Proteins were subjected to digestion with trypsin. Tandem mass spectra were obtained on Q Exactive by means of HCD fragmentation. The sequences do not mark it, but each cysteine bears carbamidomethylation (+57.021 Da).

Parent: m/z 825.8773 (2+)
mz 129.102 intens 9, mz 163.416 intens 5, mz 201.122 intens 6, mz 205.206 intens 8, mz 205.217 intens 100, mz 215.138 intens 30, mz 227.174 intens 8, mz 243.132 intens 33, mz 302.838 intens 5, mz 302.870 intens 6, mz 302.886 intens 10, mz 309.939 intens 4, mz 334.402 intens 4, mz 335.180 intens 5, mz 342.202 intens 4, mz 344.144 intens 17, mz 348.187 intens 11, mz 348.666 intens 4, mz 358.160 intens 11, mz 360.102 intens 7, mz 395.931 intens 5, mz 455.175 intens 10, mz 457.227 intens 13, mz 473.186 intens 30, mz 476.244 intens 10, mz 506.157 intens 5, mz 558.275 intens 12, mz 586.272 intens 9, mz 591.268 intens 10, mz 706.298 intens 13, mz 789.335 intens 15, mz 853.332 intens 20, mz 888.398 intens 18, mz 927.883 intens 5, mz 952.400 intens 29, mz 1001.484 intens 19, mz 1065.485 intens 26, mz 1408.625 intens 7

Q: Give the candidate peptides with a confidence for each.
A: LEDDILVM(ox)DDQNSK, probability 99%

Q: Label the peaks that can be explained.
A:
y1-H2O	129.10
a2	215.14
internal IL	227.17
b2	243.13
internal DIL	342.20
internal DDI	344.14
y3	348.19
b3	358.16
internal EDD	360.10
b4-H2O	455.18
internal DDIL	457.23
b4	473.19
y4	476.24
internal M(ox)DDQ	506.16
a5	558.28
b5	586.27
y5	591.27
y6	706.30
y7-CH4SO	789.34
y7	853.33
y8-CH4SO	888.40
y8	952.40
y9-CH4SO	1001.48
y9	1065.49
y12	1408.63

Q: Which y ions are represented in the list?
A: y3, y4, y5, y6, y7, y8, y9 and y12.

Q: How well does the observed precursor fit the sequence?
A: From the calculated m/z, 825.8800, an error of -3.3 ppm follows.

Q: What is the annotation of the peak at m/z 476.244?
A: m/z 476.244 is y4: the last 4 residues (QNSK), charge 1+.

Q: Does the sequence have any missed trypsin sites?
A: None were missed.